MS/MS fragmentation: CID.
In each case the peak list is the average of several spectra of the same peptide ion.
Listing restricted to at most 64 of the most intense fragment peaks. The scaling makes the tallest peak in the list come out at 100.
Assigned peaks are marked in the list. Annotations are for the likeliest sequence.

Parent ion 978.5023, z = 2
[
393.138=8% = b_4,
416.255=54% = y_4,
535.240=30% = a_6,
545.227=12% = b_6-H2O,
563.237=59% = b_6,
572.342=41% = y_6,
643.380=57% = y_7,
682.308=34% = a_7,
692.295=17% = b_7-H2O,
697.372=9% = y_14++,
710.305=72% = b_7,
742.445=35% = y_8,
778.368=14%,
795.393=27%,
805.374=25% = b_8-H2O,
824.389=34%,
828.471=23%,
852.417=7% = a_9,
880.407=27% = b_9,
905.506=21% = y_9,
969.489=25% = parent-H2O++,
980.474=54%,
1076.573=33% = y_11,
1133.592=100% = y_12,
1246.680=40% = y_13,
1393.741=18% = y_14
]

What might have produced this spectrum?
GGYDGLFLGGNYVAGVALGR
Reliability: confident

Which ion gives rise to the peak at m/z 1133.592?
The signal at m/z 1133.592 is annotated y_12: the last 12 residues (GGNYVAGVALGR), charge 1+.